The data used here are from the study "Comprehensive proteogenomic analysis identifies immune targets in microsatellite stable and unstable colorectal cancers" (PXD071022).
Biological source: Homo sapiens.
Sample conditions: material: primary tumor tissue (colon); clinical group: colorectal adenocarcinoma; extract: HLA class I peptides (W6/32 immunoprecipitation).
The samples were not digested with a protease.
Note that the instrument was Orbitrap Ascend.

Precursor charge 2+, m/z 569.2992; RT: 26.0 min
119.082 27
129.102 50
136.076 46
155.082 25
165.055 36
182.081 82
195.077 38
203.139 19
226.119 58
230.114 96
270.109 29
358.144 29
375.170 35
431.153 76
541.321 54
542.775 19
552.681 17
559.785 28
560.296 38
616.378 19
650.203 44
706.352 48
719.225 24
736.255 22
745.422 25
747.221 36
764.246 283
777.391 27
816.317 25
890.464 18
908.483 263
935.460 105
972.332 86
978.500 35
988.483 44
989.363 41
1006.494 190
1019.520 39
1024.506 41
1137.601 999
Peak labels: 203.139 [y2] | 616.378 [y5] | 745.422 [y6] | 908.483 [y7] | 230.114 [b2] | 935.460 [b7] | 1006.494 [b8] | 1019.520 [y8-NH3] | 375.170 [b3-H2O] | 988.483 [b8-H2O] | 978.500 [a8] | 560.296 [p-H2O^2] | 136.076 [immonium Y]
Best candidate: TQYEREKAL, probability 99%
PTMs: none; Chemical formula: C49H80N14O17; Error: +1.1 ppm; Matched intensity: 30%; Bonds covered: 5 of 8; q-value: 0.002; Observed mass: 1136.584 Da; Order taken from the database: T1-Q2, R5-K7